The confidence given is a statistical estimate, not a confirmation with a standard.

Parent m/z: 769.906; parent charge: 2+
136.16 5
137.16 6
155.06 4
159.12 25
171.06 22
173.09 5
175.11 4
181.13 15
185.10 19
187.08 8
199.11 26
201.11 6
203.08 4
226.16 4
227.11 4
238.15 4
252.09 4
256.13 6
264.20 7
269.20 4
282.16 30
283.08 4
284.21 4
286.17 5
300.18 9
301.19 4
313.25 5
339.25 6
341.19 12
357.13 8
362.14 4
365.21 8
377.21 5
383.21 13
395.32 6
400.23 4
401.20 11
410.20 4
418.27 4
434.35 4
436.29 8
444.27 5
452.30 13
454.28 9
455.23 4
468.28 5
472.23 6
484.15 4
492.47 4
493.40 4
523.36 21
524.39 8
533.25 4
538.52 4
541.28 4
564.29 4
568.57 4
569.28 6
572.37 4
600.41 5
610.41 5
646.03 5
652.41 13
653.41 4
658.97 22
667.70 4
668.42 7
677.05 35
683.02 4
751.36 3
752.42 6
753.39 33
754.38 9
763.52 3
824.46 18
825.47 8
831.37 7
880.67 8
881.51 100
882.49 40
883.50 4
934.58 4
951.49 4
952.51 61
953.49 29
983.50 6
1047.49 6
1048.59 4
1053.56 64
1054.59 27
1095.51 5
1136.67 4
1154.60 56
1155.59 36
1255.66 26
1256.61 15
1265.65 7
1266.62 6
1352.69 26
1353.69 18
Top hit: SVPTTTAGATEAGPLR[+10.0083] (confident)
Mods: a heavy SILAC label on R16 | Calculated monoisotopic mass: 1537.7976 Da | Matched intensity: 63% | Species: Homo sapiens | Neutral mass: 1537.797 Da
Interpreted peaks: 185.10 (y1), 395.32 (y3), 452.30 (y4), 523.36 (y5), 652.41 (y6), 753.39 (y7), 824.46 (y8), 881.51 (y9), 952.51 (y10), 1053.56 (y11), 1154.60 (y12), 1255.66 (y13), 1352.69 (y14), 677.05 (y14++), 187.08 (b2), 284.21 (b3), 377.21 (y3-H2O), 434.35 (y4-H2O), 934.58 (y10-H2O), 1136.67 (y12-H2O), 468.28 (b5-H2O), 569.28 (b6-H2O), 159.12 (a2), 256.13 (a3), 357.13 (a4), 524.39 (y5 13C), 653.41 (y6 13C), 754.38 (y7 13C), 825.47 (y8 13C), 882.49 (y9 13C), 953.49 (y10 13C), 1054.59 (y11 13C), 1155.59 (y12 13C), 1256.61 (y13 13C), 1353.69 (y14 13C)

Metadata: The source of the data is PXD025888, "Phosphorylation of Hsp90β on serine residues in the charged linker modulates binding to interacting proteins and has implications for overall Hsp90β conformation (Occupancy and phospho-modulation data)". The sample under study is from Homo sapiens. Measured on Orbitrap Fusion. Fragment m/z values are accurate only to about 0.5.